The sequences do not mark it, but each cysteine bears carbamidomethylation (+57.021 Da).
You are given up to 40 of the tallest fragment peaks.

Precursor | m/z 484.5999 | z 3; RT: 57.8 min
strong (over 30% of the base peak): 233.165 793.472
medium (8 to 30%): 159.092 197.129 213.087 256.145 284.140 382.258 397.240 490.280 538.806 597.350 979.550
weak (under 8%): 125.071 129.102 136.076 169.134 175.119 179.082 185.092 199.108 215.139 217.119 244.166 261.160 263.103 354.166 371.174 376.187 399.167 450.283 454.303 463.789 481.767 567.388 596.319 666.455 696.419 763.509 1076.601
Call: LFDPWPVFFKR 99%
Mods: none; Elemental formula: C75H102N16O14; Calculated mass: 1450.7761 Da; Intensity explained: 79%; Backbone bonds with an ion: 8 of 10; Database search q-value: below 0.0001; Residues the ladder does not order: L1-F2, F9-K10
Peak identities:
793.47: y6
233.17: a2
159.09: imm(W)
284.14: int PW
256.15: int PW-28
597.35: y4
538.81: y8^2
397.24: y6^2
213.09: int DP
979.55: y7
197.13: int PV
490.28: y7^2
175.12: y1
261.16: b2
696.42: y5
185.09: int DP-28
169.13: int PV-28
399.17: int DPW
376.19: b3
481.77: y7-17^2
596.32: y9^2
1076.60: y8
450.28: y3
263.10: int FD

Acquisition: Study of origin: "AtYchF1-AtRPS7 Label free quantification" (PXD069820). Taxon: Arabidopsis thaliana. Experimental condition: material: whole seedlings; time: 11 days old. Peptides were generated by digestion with trypsin. The instrument was Orbitrap Fusion Lumos, and the fragmentation method was HCD.